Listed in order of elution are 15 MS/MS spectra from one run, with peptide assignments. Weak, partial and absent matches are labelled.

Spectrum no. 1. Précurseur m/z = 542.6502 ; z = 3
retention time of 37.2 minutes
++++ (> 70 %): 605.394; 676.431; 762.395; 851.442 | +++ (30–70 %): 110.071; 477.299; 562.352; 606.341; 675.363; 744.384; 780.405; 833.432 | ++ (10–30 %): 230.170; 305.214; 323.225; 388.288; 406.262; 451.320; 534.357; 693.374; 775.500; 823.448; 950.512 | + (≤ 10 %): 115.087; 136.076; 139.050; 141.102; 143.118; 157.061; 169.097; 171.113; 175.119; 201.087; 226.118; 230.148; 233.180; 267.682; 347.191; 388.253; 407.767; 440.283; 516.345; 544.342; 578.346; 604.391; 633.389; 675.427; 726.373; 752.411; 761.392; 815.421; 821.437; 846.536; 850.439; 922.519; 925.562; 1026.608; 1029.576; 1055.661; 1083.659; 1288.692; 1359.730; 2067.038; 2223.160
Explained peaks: y1 at 451.320 | y2 at 534.357 | y2^2+ at 267.682 | y3 at 605.394 | y4 at 676.431 | y5 at 775.500 | y5^2+ at 388.253 | y6 at 846.536 | b1 at 406.262 | b2 at 477.299 | b3 at 606.341 | b4 at 693.374 | b5 at 780.405 | b6 at 851.442 | b7 at 950.512 | y2-H2O at 516.345 | b4-H2O at 675.363 | b5-H2O at 762.395 | b6-H2O at 833.432 | a3 at 578.346 | a5 at 752.411 | a6 at 823.448 | a7 at 922.519 | int AV-CO at 143.118 | int AV at 171.113 | int AE at 201.087 | int AAT(-18.01) at 226.118 | intact tag at 305.214
Hits: {"(+304.21)-TAESSAVAAT(-18.01)K(+304.21)": "90%"}
Share of listed intensity explained: 72%

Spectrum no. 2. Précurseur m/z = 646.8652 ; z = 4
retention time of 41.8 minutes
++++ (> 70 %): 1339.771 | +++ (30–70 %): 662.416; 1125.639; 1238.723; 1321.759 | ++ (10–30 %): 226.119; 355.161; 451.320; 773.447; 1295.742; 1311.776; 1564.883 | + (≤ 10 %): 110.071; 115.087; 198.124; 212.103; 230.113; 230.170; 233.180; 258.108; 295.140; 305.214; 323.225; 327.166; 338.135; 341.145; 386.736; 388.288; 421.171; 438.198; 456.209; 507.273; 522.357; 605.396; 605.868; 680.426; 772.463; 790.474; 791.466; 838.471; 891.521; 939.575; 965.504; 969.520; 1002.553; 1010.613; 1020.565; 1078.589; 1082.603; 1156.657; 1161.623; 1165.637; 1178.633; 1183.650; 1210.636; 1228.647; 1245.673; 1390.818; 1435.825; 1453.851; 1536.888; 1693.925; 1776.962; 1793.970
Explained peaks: y1 at 451.320 | y2 at 522.357 | y3 at 605.396 | y4 at 662.416 | y5 at 790.474 | y6 at 891.521 | y7 at 1020.565 | y9 at 1245.673 | b2 at 507.273 | b3 at 939.575 | b4 at 1010.613 | b5 at 1125.639 | b6 at 1238.723 | b7 at 1339.771 | b9 at 1564.883 | b10 at 1693.925 | y5-H2O at 772.463 | y5-NH3 at 773.447 | y5-H2O^2+ at 386.736 | y7-H2O at 1002.553 | y9-NH3 at 1228.647 | b7-H2O at 1321.759 | b11-H2O at 1776.962 | a7 at 1311.776 | a9 at 1536.888 | int PQ-CO at 198.124 | int GT(-18.01)A at 212.103 | int PQ at 226.119 | int TQ at 230.113 | int QE at 258.108 | int TPQ at 327.166 | int PQE at 355.161 | int TPQE at 456.209 | intact tag at 305.214
Hits: {"(+304.21)-SDK(+304.21)ADLTPQETQGT(-18.01)AK(+304.21)": "90%"}
Share of listed intensity explained: 80%

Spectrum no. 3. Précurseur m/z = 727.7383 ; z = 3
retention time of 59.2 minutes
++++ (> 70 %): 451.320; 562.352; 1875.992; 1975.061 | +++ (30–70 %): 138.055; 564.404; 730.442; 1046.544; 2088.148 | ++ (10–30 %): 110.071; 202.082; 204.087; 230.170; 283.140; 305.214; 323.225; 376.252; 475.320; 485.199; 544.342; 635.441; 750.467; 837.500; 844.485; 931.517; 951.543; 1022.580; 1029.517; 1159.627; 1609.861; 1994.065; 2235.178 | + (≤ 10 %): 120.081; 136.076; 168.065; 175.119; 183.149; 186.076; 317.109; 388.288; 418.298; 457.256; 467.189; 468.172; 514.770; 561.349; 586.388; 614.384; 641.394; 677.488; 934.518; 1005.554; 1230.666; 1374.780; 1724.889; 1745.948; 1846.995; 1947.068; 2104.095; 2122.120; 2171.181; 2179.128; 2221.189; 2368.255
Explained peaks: y1 at 451.320 | y2 at 564.404 | y3 at 635.441 | y4 at 750.467 | y5 at 837.500 | y6 at 951.543 | y7 at 1022.580 | b1 at 376.252 | b2 at 475.320 | b3 at 562.352 | b5 at 730.442 | b6 at 844.485 | b7 at 931.517 | b8 at 1046.544 | b9 at 1159.627 | b10 at 1230.666 | y6-NH3 at 934.518 | y7-NH3 at 1005.554 | b3-H2O at 544.342 | b4-H2O at 641.394 | b8-NH3 at 1029.517 | int NS at 202.082 | int PAN at 283.140 | int NSD at 317.109 | int PANSD at 485.199 | intact tag at 305.214
Hits: {"(+304.21)-AVSPANSDLANSDALK(+304.21)": "99%"}
Share of listed intensity explained: 52%

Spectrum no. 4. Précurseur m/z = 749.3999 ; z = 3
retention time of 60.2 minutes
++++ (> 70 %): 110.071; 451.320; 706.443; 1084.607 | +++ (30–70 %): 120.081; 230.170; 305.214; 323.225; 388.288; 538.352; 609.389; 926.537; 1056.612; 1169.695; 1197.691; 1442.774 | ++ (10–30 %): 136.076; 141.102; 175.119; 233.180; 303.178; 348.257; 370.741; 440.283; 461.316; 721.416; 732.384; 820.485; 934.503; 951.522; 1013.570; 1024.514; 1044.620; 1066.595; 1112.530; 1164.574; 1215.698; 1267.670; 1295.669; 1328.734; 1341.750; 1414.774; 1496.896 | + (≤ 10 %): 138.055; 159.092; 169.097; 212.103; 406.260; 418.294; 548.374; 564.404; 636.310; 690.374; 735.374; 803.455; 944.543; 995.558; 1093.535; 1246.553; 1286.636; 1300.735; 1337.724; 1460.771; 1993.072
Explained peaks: y1 at 451.320 | y2 at 538.352 | y3 at 609.389 | y4 at 706.443 | y5 at 820.485 | y6 at 951.522 | b1 at 461.316 | b6 at 1024.514 | b9 at 1295.669 | y5-NH3 at 803.455 | y6-NH3 at 934.503 | b4-H3PO4^2+ at 370.741 | b5-H3PO4^2+ at 406.260 | b6-H3PO4 at 926.537 | b7-H3PO4 at 1013.570 | b7-H2O at 1093.535 | b8-H3PO4 at 1084.607 | b8-H2O at 1164.574 | b9-H3PO4 at 1197.691 | b10-H3PO4 at 1328.734 | b11-H3PO4 at 1442.774 | a9 at 1267.670 | int PA-CO at 141.102 | int PA at 169.097 | int NP at 212.103 | intact tag at 305.214
Hits: {"(+304.21)-RPIS(+79.97)ADSAIMNPASK(+304.21)": "98%"}
Share of listed intensity explained: 53%

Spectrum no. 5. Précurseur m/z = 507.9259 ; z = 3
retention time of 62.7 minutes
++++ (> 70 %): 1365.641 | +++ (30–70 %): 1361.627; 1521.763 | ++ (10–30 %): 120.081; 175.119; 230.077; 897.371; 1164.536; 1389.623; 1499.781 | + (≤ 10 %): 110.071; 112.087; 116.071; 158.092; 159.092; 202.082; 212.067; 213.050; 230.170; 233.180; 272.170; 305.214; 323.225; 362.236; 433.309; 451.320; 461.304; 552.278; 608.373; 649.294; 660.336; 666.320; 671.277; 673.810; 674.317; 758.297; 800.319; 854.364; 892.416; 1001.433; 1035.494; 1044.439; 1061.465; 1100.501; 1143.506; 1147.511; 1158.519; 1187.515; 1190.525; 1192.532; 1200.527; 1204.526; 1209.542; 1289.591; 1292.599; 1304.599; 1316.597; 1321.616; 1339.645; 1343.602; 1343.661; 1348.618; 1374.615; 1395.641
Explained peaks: y1 at 175.119 | y4 at 552.278 | y5 at 666.320 | y8 at 1061.465 | b1 at 362.236 | b2 at 461.304 | b3 at 608.373 | y1-NH3 at 158.092 | y5-NH3 at 649.294 | y6-NH3 at 800.319 | y7-NH3 at 897.371 | y8-NH3 at 1044.439 | y9-NH3 at 1143.506 | a2 at 433.309 | p at 1521.763 | immonium R-NH3 at 112.087 | immonium F at 120.081 | intact tag at 305.214
Hits: {"(+304.21)-GVFPENFTER, carrying a sodium ion in place of a proton (+21.982 Da) at an undetermined site": "90%"}

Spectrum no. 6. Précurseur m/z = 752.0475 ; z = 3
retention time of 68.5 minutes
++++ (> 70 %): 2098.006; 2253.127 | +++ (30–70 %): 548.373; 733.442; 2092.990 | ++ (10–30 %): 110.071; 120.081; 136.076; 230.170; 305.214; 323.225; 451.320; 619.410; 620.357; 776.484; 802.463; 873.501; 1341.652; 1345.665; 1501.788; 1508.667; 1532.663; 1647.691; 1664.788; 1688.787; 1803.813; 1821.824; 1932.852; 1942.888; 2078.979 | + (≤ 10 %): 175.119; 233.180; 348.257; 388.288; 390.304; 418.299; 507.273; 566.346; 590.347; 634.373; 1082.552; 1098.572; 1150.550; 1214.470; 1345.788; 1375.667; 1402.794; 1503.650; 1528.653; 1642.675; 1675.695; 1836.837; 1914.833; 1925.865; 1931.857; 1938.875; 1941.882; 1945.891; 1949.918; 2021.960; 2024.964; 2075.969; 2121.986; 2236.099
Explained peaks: nothing assigned
Hits: no reliable match

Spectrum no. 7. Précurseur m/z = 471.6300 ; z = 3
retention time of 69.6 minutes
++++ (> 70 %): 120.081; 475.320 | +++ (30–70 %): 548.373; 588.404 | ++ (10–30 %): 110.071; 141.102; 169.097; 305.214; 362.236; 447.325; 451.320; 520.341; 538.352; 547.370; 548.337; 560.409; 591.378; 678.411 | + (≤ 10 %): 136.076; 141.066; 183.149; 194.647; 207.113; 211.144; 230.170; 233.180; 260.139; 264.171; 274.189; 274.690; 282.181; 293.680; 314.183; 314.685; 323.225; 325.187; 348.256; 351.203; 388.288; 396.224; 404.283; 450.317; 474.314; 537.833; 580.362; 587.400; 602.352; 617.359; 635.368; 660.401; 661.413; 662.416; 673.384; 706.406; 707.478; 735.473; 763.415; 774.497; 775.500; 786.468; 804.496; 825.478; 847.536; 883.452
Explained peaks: y1 at 451.320 | y2 at 520.341 | y3 at 591.378 | y4 at 678.411 | y5 at 825.478 | b1 at 362.236 | b2 at 475.320 | b3 at 588.404 | b4 at 735.473 | y4-H2O at 660.401 | b5-H2O at 804.496 | a2 at 447.325 | a3 at 560.409 | a4 at 707.478 | int AS(-18.01) at 141.066 | immonium F at 120.081 | intact tag at 305.214
Hits: {"(+304.21)-GLLFSAS(-18.01)K(+304.21)": "80%", "(+304.21)-GLLFS(-18.01)ASK(+304.21)": "5%"}
The doubt is over which residue is modified.

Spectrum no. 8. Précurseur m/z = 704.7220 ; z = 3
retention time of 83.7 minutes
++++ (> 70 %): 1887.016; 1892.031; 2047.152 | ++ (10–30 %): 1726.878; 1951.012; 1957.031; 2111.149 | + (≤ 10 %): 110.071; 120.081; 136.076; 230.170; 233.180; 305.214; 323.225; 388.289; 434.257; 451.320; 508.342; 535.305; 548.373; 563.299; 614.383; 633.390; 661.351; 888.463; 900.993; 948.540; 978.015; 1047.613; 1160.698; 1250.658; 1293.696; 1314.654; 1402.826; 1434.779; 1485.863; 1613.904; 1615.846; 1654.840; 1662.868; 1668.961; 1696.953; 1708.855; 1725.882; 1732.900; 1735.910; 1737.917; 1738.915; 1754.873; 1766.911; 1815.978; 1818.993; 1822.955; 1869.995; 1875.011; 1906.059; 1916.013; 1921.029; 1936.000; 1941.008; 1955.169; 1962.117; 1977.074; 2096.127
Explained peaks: nothing assigned
Hits: no reliable match

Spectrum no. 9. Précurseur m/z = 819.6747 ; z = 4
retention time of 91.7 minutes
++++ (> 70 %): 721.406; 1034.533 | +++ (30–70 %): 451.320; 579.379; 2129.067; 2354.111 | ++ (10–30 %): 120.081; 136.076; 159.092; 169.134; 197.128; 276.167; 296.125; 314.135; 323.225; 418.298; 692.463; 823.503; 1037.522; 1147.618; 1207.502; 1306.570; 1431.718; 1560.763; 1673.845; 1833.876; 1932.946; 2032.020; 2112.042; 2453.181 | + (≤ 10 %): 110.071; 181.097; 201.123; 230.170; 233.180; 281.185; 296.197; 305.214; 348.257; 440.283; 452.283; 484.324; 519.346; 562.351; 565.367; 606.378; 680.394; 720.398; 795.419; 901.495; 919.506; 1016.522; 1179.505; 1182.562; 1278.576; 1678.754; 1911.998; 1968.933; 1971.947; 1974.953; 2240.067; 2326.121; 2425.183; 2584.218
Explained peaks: y1 at 451.320 | y2 at 579.379 | y3 at 692.463 | y4 at 823.503 | y10 at 1431.718 | y11 at 1560.763 | y12 at 1673.845 | y13 at 1833.876 | y14 at 1932.946 | y15 at 2032.020 | y16 at 2129.067 | b1 at 418.298 | b2 at 519.346 | b3 at 606.378 | b4 at 721.406 | b6 at 919.506 | b7 at 1034.533 | b8 at 1147.618 | b18 at 2240.067 | b19 at 2354.111 | b20 at 2453.181 | b21 at 2584.218 | y2-NH3 at 562.351 | y16-NH3 at 2112.042 | b6-H2O at 901.495 | a19 at 2326.121 | a20 at 2425.183 | int PV-CO at 169.134 | int PV at 197.128 | int DPT-H2O at 296.125 | int PVV at 296.197 | int DPT at 314.135 | intact tag at 305.214
Hits: {"(+304.21)-LTSDPTDIPVVC(+57.02)LESDNGNVMIQK(+304.21), carrying a sodium ion in place of a proton (+21.982 Da) at an undetermined site": "90%"}

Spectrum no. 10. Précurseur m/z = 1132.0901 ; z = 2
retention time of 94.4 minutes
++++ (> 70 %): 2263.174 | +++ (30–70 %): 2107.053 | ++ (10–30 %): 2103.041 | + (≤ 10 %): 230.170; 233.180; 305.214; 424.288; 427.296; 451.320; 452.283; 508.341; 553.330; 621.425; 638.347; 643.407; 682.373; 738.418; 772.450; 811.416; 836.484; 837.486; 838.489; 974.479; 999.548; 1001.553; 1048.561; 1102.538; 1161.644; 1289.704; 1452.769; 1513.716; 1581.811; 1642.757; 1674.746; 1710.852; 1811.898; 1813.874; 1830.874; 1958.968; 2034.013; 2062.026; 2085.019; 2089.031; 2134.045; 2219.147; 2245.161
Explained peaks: y1 at 451.320 | y2 at 508.341 | y3 at 621.425 | y6 at 1048.561 | y7 at 1161.644 | y8 at 1289.704 | y9 at 1452.769 | y10 at 1581.811 | y11 at 1710.852 | y12 at 1811.898 | b1 at 452.283 | b2 at 553.330 | b3 at 682.373 | b4 at 811.416 | b5 at 974.479 | b6 at 1102.538 | b9 at 1513.716 | b10 at 1642.757 | a1 at 424.288 | p at 2263.174 | intact tag at 305.214
Hits: {"(+304.21)-FTEEYQLFEELGK(+304.21) plus a sodium ion in place of a proton (+21.982 Da), site not determined": "90%"}

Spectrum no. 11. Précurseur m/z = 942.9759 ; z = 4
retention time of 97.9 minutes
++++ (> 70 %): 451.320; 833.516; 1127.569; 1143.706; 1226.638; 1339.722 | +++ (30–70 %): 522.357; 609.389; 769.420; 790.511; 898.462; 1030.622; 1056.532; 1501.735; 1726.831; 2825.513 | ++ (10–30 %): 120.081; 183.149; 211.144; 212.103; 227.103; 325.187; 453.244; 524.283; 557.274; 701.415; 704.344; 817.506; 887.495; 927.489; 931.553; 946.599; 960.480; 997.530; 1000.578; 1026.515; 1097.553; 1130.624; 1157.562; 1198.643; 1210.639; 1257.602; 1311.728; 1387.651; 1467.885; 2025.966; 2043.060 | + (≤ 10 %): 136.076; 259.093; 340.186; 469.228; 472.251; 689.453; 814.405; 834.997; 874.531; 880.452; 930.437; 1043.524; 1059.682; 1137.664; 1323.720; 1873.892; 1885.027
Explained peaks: y1 at 451.320 | y2 at 522.357 | y3 at 609.389 | y4 at 769.420 | y5 at 898.462 | y6 at 997.530 | y7 at 1157.562 | y9 at 1387.651 | y12 at 1726.831 | y13 at 1873.892 | b4 at 472.251 | b8 at 814.405 | b9 at 927.489 | b10 at 1056.532 | b11 at 1127.569 | b12 at 1226.638 | b13 at 1339.722 | b19 at 2043.060 | y5-H2O at 880.452 | a12 at 1198.643 | a13 at 1311.728 | int LP-CO at 183.149 | int LP at 211.144 | int PE at 227.103 | int PEI at 340.186 | int PEIE at 469.228 | int PIMSQ at 557.274 | int PIMSQF at 704.344 | immonium F at 120.081
Hits: {"SDLRPGSTIEAVLPIMSQFPEIETC(+57.02)VEC(+57.02)SAK(+304.21)": "99%"}
Share of listed intensity explained: 54%

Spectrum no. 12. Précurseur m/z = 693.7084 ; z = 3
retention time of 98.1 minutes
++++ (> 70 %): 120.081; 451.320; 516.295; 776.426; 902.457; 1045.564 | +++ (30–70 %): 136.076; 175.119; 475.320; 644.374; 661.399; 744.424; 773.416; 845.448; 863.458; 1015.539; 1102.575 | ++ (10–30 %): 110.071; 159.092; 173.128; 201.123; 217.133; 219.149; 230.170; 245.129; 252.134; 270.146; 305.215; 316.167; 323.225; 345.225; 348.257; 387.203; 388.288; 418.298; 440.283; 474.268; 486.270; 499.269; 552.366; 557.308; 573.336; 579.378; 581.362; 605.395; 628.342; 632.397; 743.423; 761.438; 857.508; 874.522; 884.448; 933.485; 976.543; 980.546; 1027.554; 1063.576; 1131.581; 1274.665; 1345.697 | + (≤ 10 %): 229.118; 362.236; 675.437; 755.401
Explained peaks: y1 at 175.119 | y3 at 345.225 | y4 at 474.268 | y5 at 573.336 | y6 at 644.374 | y7 at 773.416 | y8 at 902.457 | y9 at 1015.539 | y10 at 1102.575 | b1 at 362.236 | b2 at 475.320 | b3 at 661.399 | b4 at 776.426 | b5 at 863.458 | b6 at 976.543 | b7 at 1063.576 | y7-H2O at 755.401 | y8-H2O at 884.448 | y9-H2O^2+ at 499.269 | b5-H2O at 845.448 | b7-H2O at 1045.564 | int SL-CO at 173.128 | int SL at 201.123 | int VE at 229.118 | immonium W at 159.092 | intact tag at 305.215
Hits: {"(+304.21)-GLWDSLSIEEAVEAVR as its M+1 isotope": "99%"}
Share of listed intensity explained: 53%

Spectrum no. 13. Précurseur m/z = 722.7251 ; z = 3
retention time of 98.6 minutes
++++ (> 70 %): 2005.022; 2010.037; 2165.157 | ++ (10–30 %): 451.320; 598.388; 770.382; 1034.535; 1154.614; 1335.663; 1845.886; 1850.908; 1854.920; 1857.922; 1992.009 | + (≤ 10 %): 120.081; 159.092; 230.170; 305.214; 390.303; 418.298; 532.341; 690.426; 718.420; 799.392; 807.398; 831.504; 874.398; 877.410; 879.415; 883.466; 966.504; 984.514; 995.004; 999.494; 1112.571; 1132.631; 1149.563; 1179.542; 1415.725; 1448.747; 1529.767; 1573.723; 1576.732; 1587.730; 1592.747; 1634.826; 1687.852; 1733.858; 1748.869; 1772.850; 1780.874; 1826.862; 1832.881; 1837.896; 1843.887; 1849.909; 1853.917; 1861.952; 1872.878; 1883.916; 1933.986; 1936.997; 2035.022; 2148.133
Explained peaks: y1 at 451.320 | y6 at 1149.563 | y8 at 1335.663 | y9 at 1448.747 | y10 at 1634.826 | y11 at 1748.869 | b1 at 418.298 | b2 at 532.341 | b3 at 718.420 | b4 at 831.504 | b7 at 1154.614 | b9 at 1415.725 | b10 at 1529.767 | a1 at 390.303 | a3 at 690.426 | immonium F at 120.081 | immonium W at 159.092 | intact tag at 305.214
Hits: {"(+304.21)-LNWLSVDFNNWK(+304.21) plus a sodium ion in place of a proton (+21.982 Da), site not determined": "90%"}

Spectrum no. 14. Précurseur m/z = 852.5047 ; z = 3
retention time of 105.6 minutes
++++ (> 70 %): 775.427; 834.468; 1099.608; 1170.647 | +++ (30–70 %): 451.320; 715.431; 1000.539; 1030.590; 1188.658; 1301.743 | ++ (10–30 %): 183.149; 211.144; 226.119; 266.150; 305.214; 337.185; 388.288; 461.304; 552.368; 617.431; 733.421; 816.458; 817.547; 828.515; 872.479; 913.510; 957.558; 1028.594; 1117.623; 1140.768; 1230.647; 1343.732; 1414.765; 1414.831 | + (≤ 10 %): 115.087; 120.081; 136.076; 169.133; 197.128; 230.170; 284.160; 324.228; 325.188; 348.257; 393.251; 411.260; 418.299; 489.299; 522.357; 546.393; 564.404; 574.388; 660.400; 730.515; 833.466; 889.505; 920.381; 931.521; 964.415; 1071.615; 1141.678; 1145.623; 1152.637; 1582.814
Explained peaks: y1 at 451.320 | y2 at 552.368 | y3 at 715.431 | y4 at 828.515 | y5 at 957.558 | y6 at 1028.594 | y7 at 1141.678 | b2 at 489.299 | b4 at 733.421 | b5 at 834.468 | b6 at 931.521 | b7 at 1030.590 | b8 at 1117.623 | b9 at 1188.658 | b10 at 1301.743 | b11 at 1414.831 | b5-H2O at 816.458 | b6-H2O at 913.510 | b8-H2O at 1099.608 | b9-H2O at 1170.647 | a2 at 461.304 | int PV-CO at 169.133 | int PV at 197.128 | int PVS-H2O at 266.150 | int PVS at 284.160 | immonium F at 120.081 | immonium Y at 136.076 | intact tag at 305.214
Hits: {"(+304.21)-PSPFTPVSALLLAEIYTK(+304.21)": "99%"}
Share of listed intensity explained: 59%

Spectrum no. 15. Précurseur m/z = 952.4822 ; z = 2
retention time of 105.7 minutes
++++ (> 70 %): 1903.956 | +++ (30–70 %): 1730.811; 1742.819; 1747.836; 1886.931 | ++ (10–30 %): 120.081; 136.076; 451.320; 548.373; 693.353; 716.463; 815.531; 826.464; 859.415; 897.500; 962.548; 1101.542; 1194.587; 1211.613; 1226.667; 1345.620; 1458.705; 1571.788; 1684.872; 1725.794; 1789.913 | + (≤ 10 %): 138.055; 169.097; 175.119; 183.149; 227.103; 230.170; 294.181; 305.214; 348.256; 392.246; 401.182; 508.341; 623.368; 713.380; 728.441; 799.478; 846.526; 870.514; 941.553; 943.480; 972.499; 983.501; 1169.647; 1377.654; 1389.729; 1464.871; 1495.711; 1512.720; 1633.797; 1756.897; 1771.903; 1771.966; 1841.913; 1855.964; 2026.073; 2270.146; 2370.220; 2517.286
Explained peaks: y9 at 983.501 | y11 at 1211.613 | y13 at 1512.720 | b1 at 392.246 | b3 at 693.353 | b8 at 1194.587 | b9 at 1345.620 | b10 at 1458.705 | b11 at 1571.788 | b12 at 1684.872 | b13 at 1771.903 | p-H2O^2+ at 943.480 | p at 1903.956 | intact tag at 305.214
Hits: {"(+304.21)-SWDVETATELLLSN and a sodium ion in place of a proton (+21.982 Da), position not fixed by the fragments": "90%"}

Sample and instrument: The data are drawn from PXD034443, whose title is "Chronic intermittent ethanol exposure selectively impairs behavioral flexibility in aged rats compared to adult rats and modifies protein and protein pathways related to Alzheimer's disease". Sample organism: Rattus norvegicus. Conditions of this sample: material: hippocampus; time: young adult (8 weeks old at start); tmt mix: ethanol gavage and water gavage rats; fraction: 23. Peptides were generated by digestion with trypsin. Which instrument? Q Exactive HF.